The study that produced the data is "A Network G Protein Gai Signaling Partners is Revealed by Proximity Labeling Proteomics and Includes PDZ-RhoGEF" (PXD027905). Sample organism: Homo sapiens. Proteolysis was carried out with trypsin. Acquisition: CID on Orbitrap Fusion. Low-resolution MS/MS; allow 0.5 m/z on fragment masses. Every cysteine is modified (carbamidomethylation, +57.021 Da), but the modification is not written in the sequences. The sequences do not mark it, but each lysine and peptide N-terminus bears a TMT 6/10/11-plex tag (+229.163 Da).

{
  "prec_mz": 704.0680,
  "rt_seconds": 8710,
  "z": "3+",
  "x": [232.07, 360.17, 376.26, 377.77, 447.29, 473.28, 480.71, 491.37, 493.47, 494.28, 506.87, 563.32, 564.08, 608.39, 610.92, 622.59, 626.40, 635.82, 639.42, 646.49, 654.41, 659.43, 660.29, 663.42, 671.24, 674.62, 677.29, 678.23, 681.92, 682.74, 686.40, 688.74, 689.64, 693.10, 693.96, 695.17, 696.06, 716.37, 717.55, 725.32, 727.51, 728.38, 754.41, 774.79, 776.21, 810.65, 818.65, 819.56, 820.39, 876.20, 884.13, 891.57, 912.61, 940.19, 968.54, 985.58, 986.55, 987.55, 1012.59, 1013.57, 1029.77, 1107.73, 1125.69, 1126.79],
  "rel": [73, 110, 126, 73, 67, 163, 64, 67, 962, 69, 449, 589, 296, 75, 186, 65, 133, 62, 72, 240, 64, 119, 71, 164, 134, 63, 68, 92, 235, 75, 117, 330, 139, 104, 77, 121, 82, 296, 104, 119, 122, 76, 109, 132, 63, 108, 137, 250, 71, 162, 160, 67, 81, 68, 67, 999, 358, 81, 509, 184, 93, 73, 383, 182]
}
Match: GDLVILDGIPTAGWLQGR
ID confidence: very strong
Also possible: -
Chemical formula: C93[13C]4H157N24[15N]O27
Precursor mass error: +1.7 ppm
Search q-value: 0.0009
Protein: Dynamin-binding protein (DNMBP, Q6XZF7)
Organism: Homo sapiens
Precursor neutral mass: 2109.182 Da
Explained peaks: 232.07 is y2; 360.17 is y3; 473.28 is y4; 493.47 is y9++; 506.87 is b8++; 563.32 is b9++; 635.82 is y12++; 659.43 is y5; 716.37 is y6; 717.55 is y6 isotope; 727.51 is b5; 728.38 is b5 isotope; 810.65 is b14-H2O++; 819.56 is b14++; 876.20 is b15++; 912.61 is y17++; 940.19 is b16++; 985.58 is y9; 986.55 is y9 isotope; 1012.59 is b8; 1013.57 is b8 isotope; 1107.73 is b9-H2O; 1125.69 is b9; 1126.79 is b9 isotope